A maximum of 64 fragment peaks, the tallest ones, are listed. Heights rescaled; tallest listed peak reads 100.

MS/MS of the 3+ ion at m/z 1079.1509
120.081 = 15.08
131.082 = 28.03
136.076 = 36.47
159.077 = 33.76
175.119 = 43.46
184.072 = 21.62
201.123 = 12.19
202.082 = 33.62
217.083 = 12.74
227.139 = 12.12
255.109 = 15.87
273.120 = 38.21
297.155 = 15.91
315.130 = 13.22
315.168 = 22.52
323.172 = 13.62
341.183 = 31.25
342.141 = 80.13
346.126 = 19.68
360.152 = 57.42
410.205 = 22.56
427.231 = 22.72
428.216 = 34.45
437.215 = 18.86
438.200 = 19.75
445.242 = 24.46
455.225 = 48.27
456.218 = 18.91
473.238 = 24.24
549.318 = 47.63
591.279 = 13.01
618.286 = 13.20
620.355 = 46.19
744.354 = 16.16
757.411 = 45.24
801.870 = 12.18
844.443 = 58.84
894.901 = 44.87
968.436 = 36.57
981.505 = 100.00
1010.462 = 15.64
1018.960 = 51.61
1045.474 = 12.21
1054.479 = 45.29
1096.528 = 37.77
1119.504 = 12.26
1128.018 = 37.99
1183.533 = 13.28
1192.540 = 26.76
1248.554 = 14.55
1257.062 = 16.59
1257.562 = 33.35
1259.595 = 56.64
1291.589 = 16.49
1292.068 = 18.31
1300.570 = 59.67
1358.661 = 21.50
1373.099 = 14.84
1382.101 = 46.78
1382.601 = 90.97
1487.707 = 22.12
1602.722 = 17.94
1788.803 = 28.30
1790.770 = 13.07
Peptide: SANSLYSEEFATFGEDEVYDHSHAGGFIR
Chance of being right: 0.99
Modified residues: none; Chemical formula: C143H199N37O50; Calculated monoisotopic mass: 3234.4167 Da; Cleavages seen: 22 of 28; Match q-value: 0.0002; Stretches of unproven order: S1-A2, Y6-S7, G14-E15, G25-I28
Fragment assignments: 120.081 = imm F, 131.082 = a2, 136.076 = imm Y, 159.077 = b2, 175.119 = y1, 184.072 = int(NS-H2O), 201.123 = int(SL), 202.082 = int(NS), 217.083 = int(SE), 255.109 = b3-H2O, 273.120 = b3, 297.155 = int(NSL-H2O), 315.168 = int(NSL), 342.141 = b4-H2O, 346.126 = int(SEE), 360.152 = b4, 445.242 = a5, 455.225 = b5-H2O, 473.238 = b5, 549.318 = y5, 618.286 = b6-H2O, 620.355 = y6, 744.354 = y13++, 757.411 = y7, 801.870 = y14++, 844.443 = y8, 894.901 = y16++, 968.436 = y17++, 981.505 = y9, 1018.960 = y18++, 1045.474 = y19-H2O++, 1054.479 = y19++, 1096.528 = y10, 1119.504 = y20-NH3++, 1128.018 = y20++, 1183.533 = y21-H2O++, 1192.540 = y21++, 1248.554 = y22-NH3++, 1257.062 = y22++, 1257.562 = y22++ 13C, 1259.595 = y11, 1292.068 = y23-NH3++, 1300.570 = b12, 1358.661 = y12, 1373.099 = y24-H2O++, 1382.101 = y24++, 1382.601 = y24++ 13C, 1487.707 = y13, 1602.722 = y14, 1788.803 = y16

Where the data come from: Protease used: trypsin. For these measurements the instrument was Q Exactive.